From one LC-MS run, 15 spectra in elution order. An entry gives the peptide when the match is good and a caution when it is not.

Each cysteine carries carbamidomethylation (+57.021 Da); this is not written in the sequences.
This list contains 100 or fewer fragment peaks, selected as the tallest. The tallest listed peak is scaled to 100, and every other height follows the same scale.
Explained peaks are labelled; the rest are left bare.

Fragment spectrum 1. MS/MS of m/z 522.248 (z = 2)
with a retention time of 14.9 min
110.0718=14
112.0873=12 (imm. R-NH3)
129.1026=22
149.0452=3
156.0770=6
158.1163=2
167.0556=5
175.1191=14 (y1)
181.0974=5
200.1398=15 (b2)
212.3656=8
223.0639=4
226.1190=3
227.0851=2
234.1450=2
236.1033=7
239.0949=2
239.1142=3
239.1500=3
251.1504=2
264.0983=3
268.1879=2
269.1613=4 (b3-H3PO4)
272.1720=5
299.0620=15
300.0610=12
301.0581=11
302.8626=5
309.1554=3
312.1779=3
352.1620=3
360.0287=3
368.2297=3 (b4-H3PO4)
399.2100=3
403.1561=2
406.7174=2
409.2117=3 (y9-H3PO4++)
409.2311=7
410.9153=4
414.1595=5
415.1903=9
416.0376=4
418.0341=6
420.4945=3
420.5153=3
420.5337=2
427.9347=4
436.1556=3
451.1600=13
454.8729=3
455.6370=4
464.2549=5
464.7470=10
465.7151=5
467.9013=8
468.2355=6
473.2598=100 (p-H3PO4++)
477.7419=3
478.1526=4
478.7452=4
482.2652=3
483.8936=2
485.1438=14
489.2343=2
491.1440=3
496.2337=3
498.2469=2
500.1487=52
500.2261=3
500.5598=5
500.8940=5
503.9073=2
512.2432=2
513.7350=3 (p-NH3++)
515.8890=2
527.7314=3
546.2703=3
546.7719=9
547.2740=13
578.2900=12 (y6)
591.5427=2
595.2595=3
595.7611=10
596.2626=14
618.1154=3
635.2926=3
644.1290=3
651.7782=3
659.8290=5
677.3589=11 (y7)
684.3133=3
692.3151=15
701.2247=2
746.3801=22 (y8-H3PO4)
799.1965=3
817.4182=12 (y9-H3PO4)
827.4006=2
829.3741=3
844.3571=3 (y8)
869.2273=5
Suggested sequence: KAS[Phospho]VGSASTR (99%)
Intensity explained: 31%
Precursor neutral mass: 1042.481 Da
Order not fixed by the main ion series: K1-A2, G5-T9

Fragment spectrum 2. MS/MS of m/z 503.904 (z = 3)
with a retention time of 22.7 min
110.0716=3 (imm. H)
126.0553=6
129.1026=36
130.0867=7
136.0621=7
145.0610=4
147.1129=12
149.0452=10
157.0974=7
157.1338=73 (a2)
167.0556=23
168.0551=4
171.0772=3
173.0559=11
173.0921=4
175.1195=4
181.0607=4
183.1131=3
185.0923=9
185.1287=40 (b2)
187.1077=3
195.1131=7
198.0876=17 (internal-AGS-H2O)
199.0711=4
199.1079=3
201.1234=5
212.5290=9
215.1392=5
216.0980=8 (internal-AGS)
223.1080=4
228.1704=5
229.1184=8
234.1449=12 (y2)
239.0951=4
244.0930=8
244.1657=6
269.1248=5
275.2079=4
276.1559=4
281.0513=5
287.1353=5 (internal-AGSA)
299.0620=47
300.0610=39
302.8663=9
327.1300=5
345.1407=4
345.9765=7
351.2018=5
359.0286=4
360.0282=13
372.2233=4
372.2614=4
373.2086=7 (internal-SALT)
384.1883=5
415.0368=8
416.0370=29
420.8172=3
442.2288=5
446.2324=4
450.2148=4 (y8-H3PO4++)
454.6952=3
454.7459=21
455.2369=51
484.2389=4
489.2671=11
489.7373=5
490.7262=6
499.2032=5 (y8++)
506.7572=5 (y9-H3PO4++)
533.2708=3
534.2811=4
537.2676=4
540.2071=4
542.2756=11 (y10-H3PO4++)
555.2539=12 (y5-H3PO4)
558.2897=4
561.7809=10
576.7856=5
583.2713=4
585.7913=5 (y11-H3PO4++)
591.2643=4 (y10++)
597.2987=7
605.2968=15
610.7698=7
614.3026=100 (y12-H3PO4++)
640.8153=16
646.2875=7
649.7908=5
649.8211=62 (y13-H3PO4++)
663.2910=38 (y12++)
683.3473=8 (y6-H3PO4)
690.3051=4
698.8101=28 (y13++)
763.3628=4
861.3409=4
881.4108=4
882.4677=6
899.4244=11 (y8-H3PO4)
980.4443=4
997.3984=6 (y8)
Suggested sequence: LAGSALTDKHS[Phospho]DKS (80%); LAGSALT[Phospho]DKHSDKS (15%)
Precursor neutral mass: 1508.690 Da

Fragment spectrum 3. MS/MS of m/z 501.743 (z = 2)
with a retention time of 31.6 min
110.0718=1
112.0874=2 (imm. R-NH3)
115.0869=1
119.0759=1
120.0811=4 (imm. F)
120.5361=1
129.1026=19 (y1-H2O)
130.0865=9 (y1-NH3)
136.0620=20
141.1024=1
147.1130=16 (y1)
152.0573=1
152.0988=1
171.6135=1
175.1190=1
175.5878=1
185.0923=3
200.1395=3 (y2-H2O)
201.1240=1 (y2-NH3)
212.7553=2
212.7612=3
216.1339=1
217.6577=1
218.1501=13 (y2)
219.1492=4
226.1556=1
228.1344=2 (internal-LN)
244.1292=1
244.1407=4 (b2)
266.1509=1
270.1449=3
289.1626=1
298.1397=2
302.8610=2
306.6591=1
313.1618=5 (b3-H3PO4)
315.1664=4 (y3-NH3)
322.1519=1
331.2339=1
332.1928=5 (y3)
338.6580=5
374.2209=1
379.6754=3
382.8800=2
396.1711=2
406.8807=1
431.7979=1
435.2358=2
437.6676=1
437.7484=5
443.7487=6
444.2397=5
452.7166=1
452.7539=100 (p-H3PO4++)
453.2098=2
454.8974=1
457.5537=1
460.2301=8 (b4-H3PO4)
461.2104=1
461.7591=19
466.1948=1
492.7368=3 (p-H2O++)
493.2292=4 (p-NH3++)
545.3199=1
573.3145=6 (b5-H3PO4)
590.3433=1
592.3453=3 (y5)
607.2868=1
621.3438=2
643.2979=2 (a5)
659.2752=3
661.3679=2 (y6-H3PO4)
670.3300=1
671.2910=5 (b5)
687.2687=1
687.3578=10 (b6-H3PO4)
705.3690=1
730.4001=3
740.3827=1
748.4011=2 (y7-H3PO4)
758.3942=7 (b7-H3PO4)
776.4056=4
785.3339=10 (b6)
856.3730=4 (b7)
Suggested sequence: RSS[Phospho]FLNAK (95%)
Intensity explained: 64%
Precursor neutral mass: 1001.471 Da
Order not fixed by the main ion series: R1-S2, F4-L5

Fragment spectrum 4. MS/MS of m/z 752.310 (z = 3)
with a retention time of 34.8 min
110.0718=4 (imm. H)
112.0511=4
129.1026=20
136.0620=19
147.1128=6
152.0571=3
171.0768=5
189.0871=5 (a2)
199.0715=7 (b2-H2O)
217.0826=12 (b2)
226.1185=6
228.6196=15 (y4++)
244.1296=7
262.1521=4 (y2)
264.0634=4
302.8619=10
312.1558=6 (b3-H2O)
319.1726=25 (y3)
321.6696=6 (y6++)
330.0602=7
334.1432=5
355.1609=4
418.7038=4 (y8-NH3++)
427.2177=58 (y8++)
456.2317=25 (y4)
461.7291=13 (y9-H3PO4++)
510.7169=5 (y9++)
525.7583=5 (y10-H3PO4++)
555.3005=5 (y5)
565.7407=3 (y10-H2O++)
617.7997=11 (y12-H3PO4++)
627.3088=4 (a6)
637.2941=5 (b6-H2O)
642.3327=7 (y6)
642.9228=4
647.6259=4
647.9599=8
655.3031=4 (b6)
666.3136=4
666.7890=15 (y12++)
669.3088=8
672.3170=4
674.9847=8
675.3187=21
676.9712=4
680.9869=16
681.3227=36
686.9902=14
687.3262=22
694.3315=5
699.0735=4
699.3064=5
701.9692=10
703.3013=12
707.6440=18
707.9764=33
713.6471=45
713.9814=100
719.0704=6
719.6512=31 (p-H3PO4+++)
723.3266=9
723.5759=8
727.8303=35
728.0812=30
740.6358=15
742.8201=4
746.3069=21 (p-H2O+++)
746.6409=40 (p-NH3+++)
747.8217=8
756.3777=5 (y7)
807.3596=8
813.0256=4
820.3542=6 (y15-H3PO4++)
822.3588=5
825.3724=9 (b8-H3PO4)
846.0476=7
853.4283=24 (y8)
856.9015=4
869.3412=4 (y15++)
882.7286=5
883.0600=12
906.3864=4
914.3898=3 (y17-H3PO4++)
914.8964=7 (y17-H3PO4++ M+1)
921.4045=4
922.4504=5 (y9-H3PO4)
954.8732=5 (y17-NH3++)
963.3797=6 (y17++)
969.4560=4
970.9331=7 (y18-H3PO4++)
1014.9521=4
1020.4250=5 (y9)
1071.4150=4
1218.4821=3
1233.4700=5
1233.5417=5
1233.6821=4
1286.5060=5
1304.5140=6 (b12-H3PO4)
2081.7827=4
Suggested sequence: ESLSTHTS[Phospho]PSQS[Phospho]PNSVHGSR (75%); ESLSTHT[Phospho]SPSQS[Phospho]PNSVHGSR (20%)
Precursor neutral mass: 2253.908 Da

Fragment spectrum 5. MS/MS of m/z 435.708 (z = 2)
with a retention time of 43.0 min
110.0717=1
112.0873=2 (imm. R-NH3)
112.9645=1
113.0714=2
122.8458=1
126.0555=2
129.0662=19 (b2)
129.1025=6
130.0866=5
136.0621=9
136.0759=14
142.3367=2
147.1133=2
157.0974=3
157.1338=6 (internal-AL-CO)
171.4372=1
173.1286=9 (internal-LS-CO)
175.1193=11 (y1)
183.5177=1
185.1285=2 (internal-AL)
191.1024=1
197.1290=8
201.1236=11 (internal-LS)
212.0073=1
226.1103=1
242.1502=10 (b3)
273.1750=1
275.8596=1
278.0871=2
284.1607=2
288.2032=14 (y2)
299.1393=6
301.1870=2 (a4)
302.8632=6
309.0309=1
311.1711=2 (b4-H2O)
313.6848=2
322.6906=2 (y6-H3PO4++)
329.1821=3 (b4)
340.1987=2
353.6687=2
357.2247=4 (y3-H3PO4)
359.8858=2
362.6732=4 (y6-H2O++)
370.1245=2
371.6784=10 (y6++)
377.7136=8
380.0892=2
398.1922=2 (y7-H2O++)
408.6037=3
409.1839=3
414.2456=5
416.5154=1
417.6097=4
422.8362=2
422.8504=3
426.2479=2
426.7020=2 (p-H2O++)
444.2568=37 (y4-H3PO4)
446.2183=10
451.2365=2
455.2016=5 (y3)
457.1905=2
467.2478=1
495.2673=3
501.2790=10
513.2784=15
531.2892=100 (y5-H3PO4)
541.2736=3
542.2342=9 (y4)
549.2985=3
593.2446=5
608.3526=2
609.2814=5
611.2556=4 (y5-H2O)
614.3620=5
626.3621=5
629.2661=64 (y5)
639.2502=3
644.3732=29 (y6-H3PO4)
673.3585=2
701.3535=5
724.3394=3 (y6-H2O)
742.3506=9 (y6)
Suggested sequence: GALSSS[Phospho]LR (99%)
Intensity explained: 65%
Precursor neutral mass: 869.401 Da
Order not fixed by the main ion series: G1-A2

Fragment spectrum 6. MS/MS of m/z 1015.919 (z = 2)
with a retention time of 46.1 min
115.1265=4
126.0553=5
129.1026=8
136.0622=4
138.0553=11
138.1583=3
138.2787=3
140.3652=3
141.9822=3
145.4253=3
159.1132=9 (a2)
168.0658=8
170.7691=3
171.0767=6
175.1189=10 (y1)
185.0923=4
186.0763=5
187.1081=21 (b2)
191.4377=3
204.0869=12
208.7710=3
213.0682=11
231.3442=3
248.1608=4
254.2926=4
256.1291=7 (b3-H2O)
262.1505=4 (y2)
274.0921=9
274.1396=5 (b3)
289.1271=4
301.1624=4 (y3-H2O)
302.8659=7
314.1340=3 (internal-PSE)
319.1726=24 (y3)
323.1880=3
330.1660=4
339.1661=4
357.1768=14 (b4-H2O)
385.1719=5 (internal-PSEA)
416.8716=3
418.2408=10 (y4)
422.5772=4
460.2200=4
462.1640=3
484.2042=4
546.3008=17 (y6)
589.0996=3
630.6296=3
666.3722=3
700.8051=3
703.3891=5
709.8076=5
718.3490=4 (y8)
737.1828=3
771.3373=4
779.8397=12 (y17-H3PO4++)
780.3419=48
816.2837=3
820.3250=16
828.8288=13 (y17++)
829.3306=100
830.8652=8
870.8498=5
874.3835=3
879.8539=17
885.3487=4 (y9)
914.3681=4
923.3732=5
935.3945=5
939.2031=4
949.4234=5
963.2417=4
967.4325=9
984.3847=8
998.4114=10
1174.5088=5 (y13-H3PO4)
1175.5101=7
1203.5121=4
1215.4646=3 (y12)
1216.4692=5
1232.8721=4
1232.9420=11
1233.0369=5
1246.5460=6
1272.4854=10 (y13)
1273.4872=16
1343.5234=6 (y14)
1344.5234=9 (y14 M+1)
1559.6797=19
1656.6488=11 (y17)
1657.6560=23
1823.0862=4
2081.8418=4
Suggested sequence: SVSTPSEAGSQDS[Phospho]GDGAVGSR (95%)
Intensity explained: 27%
Precursor neutral mass: 2029.823 Da
Order not fixed by the main ion series: S1-V2, P5-E7, S10-D12, G14-D15, G16-A17

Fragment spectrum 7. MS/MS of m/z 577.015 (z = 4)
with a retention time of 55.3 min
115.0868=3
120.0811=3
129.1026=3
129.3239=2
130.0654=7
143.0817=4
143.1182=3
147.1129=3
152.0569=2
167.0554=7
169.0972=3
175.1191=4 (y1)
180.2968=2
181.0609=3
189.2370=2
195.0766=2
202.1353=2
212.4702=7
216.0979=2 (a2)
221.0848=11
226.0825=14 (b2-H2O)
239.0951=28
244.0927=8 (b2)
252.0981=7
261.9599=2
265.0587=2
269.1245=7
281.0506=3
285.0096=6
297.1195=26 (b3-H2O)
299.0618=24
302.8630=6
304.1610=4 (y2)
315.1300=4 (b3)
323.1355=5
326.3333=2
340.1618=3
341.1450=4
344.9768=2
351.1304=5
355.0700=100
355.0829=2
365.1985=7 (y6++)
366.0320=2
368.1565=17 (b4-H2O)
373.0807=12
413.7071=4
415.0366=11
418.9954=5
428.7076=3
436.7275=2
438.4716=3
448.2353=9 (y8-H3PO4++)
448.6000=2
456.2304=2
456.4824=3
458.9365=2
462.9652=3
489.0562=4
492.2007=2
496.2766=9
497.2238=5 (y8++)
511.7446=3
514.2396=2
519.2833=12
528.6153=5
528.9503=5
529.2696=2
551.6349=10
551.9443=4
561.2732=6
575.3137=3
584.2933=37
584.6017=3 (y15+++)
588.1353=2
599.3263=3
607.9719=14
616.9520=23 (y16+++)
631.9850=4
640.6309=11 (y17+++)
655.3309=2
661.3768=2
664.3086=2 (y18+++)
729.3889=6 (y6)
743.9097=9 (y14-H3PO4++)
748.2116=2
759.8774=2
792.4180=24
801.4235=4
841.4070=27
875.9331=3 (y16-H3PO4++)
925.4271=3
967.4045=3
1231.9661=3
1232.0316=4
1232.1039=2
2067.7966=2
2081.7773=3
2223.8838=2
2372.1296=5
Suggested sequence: ENAAAPS[Phospho]PVRAPAPS[Phospho]PAKEER (99%)
Intensity explained: 22%
Precursor neutral mass: 2304.031 Da
Order not fixed by the main ion series: E1-N2, S7-A13, P14-S15, P16-E19

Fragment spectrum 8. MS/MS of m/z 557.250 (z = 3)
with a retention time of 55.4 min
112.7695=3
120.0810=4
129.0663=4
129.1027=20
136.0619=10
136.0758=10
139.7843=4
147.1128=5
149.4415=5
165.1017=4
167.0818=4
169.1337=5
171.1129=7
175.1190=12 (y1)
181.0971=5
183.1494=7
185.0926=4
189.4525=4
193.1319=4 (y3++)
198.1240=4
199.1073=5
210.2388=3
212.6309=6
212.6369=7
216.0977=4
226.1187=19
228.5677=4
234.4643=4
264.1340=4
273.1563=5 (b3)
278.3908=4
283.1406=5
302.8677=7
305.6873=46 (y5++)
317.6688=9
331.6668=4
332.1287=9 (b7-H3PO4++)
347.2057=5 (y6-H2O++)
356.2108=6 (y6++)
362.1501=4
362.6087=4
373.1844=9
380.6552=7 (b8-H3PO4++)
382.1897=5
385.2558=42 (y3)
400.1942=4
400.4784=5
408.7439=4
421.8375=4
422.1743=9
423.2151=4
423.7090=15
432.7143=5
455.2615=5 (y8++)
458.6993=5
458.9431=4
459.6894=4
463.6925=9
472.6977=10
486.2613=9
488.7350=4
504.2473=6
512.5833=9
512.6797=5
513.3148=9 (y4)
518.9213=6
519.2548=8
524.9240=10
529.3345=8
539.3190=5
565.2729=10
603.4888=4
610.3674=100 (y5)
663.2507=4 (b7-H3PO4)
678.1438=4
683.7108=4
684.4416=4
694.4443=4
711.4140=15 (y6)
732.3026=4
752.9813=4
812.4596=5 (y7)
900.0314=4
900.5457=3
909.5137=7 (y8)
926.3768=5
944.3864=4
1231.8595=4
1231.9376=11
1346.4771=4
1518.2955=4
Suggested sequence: SGKS[Phospho]GPS[Phospho]PTTPQPLR (85%); S[Phospho]GKSGPS[Phospho]PTTPQPLR (10%); S[Phospho]GKS[Phospho]GPSPTTPQPLR (5%)
Intensity explained: 39%
Precursor neutral mass: 1668.728 Da
Order not fixed by the main ion series: S1-K3, S4-S7, P13-L14

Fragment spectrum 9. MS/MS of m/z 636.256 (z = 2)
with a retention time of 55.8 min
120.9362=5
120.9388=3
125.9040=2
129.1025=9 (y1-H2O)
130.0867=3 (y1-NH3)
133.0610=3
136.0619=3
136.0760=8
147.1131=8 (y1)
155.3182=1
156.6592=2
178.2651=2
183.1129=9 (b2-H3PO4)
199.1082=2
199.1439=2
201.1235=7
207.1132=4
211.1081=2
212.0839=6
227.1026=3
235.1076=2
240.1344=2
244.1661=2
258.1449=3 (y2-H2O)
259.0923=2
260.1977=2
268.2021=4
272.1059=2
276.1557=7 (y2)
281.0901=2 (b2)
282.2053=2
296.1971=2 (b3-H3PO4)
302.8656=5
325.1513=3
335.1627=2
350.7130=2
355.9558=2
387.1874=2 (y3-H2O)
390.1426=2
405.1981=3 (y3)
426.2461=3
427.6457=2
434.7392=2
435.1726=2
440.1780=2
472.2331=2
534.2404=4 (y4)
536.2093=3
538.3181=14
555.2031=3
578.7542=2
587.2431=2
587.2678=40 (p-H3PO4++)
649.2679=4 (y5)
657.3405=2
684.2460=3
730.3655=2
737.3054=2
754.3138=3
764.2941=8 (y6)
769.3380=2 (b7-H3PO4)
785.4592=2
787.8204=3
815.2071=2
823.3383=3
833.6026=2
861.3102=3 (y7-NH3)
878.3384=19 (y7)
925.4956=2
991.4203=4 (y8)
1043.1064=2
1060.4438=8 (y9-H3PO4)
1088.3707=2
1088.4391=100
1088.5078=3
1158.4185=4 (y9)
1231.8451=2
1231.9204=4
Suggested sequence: IS[Phospho]LNDDEEEK (99%)
Intensity explained: 36%
Precursor neutral mass: 1270.497 Da
Order not fixed by the main ion series: none

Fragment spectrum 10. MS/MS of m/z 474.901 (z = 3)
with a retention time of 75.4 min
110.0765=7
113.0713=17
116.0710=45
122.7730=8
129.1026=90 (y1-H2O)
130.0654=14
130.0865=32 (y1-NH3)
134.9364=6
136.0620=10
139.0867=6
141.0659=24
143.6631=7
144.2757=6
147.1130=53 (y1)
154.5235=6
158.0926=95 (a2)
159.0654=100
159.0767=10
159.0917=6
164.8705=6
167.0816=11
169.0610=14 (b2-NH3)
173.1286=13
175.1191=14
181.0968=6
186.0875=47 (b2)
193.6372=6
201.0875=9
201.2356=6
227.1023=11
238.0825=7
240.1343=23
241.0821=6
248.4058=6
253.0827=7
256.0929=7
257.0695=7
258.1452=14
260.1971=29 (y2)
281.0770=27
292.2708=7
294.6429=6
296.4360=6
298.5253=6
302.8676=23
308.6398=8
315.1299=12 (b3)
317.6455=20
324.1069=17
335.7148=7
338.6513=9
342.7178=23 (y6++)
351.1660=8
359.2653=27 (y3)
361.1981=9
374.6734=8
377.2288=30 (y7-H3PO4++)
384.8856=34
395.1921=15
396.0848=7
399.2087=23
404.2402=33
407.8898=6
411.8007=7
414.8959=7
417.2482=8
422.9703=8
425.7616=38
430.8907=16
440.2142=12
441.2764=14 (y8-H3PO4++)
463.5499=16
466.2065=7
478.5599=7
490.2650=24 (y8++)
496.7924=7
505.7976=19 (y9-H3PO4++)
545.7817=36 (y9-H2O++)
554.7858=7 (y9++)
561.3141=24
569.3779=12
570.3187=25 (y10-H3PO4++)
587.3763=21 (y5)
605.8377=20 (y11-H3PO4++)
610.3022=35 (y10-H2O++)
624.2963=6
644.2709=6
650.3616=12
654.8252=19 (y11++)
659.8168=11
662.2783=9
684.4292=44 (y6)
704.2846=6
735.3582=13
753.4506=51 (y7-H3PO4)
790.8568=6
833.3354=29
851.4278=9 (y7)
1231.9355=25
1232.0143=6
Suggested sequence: NAEEKS[Phospho]PLDVLK (99%)
Intensity explained: 44%
Precursor neutral mass: 1421.681 Da
Order not fixed by the main ion series: L8-D9

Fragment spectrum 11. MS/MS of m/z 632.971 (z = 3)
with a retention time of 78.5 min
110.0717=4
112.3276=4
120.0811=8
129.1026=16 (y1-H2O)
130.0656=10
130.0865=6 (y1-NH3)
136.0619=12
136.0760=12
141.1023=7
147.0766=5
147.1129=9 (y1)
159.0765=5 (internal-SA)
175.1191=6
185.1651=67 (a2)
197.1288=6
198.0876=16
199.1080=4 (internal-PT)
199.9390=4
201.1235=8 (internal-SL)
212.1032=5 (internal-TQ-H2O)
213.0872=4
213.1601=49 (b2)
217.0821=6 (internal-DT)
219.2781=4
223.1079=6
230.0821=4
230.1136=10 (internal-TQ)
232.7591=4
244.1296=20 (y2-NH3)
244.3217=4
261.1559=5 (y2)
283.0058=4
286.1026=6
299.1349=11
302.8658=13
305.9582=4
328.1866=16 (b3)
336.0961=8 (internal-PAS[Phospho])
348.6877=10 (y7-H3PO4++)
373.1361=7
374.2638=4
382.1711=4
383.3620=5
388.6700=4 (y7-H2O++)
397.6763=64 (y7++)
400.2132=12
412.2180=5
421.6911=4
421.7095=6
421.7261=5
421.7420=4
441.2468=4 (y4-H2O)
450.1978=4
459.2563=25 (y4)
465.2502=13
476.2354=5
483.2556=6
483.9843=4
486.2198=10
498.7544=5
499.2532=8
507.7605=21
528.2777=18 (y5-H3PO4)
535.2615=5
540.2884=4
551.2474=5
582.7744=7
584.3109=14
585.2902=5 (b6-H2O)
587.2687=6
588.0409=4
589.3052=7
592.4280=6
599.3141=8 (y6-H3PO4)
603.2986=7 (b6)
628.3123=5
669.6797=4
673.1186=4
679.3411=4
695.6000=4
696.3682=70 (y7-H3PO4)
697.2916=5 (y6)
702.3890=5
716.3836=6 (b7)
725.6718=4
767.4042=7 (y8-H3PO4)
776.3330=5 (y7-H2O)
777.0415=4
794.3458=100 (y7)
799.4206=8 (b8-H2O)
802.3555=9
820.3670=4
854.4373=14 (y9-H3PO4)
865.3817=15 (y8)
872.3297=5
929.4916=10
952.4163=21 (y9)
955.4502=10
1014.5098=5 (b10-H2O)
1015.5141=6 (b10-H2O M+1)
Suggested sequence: VLDTSSLTQSAPAS[Phospho]PTNK (99%)
Intensity explained: 60%
Precursor neutral mass: 1895.891 Da
Order not fixed by the main ion series: V1-L2, T4-S6, T8-Q9, A13-S14, P15-T16

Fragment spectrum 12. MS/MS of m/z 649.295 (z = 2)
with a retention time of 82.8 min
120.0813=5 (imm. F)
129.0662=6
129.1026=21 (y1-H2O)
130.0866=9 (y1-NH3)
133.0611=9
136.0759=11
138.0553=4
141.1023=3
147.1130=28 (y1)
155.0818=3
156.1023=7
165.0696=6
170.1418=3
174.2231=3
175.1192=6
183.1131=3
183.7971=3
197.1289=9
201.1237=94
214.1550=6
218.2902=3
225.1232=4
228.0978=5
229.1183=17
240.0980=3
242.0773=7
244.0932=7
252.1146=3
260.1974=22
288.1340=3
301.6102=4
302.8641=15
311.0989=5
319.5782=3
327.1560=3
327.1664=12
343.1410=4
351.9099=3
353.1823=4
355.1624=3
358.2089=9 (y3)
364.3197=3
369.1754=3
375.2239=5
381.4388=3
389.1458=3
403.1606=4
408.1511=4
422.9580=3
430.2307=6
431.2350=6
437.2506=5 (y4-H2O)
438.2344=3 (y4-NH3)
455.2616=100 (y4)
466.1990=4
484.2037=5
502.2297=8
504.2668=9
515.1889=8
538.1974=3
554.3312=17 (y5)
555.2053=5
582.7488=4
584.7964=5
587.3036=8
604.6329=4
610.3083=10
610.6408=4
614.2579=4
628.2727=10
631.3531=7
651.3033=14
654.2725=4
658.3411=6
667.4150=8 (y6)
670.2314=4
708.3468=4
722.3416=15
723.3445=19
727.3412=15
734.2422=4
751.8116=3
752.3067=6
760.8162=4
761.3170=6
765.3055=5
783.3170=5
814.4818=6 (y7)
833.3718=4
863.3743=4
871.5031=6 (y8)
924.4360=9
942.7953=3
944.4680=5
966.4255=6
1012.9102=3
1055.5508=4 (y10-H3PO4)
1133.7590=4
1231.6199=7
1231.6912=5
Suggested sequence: GSS[Phospho]DGFIVPPNK (70%); GS[Phospho]SDGFIVPPNK (25%)
Precursor neutral mass: 1296.575 Da

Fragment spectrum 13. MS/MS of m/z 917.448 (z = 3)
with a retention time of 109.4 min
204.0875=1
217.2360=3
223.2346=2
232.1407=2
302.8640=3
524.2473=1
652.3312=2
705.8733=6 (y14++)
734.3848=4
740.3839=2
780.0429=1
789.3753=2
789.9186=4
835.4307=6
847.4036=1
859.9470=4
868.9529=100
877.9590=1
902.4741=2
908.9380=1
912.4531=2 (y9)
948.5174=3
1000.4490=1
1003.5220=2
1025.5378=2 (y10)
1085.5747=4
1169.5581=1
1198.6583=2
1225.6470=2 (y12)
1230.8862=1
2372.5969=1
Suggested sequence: WRS[Phospho]LGSLSQGSTNATVLDVAQTGGHK (15%); WRSLGS[Phospho]LSQGSTNATVLDVAQTGGHK (15%); WRSLGSLS[Phospho]QGSTNATVLDVAQTGGHK (10%); WRSLGSLSQGS[Phospho]TNATVLDVAQTGGHK (10%)
Precursor neutral mass: 2749.322 Da

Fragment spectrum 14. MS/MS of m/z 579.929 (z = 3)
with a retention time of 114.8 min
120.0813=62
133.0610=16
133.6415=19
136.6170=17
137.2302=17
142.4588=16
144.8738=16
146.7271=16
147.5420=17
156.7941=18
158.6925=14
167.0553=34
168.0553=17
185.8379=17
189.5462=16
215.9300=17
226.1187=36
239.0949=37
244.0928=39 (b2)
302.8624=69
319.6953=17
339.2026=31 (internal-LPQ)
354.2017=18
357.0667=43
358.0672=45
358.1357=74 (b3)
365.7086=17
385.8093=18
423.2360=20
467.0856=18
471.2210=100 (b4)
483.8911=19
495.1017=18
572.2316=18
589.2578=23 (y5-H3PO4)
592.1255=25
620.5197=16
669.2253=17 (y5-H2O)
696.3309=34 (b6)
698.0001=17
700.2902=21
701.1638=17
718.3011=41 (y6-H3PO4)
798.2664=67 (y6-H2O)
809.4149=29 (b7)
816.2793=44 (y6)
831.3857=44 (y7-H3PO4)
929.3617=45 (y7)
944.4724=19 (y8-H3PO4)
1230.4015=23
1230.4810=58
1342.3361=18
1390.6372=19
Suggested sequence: DQNLPQILEES[Phospho]RSE (65%); DQNLPQILEESRS[Phospho]E (30%)
Precursor neutral mass: 1736.765 Da

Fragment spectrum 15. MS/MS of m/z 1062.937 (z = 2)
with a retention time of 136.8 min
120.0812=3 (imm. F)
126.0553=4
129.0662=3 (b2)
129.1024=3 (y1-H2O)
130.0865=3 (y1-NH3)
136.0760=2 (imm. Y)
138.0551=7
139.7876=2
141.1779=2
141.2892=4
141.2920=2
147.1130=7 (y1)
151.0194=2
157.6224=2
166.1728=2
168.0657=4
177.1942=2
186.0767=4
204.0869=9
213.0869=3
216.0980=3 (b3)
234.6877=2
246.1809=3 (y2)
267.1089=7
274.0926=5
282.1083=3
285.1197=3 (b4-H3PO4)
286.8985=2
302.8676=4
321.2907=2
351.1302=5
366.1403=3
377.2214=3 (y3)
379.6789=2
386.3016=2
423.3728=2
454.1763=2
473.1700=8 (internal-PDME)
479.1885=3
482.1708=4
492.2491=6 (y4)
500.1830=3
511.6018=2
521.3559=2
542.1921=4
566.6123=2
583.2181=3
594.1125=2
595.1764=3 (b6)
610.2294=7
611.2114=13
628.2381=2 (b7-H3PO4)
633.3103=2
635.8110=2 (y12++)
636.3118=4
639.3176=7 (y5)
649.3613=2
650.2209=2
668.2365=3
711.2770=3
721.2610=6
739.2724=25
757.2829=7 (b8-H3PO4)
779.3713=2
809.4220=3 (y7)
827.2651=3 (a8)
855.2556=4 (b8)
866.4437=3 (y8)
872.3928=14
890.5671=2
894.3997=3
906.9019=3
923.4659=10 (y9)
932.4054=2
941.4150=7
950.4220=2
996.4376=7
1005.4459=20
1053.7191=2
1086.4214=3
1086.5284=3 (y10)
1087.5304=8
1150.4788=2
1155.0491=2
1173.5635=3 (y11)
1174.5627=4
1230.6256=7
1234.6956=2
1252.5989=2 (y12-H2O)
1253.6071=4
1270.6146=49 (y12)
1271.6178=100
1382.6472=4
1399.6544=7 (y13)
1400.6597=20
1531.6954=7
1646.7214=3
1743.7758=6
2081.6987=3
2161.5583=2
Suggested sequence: GASS[Phospho]PDMEPSYGGGLFDMVK (98%)
Intensity explained: 27%
Precursor neutral mass: 2123.859 Da
Order not fixed by the main ion series: G1-A2, S4-D6, G14-L15

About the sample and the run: The sample originates from Homo sapiens. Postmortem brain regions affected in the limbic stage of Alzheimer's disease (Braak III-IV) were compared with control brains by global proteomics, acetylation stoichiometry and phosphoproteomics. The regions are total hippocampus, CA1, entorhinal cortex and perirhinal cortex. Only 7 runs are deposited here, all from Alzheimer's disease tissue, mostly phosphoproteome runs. Proteolysis was carried out with trypsin. Acquisition details: instrument Q Exactive HF, fragmentation HCD.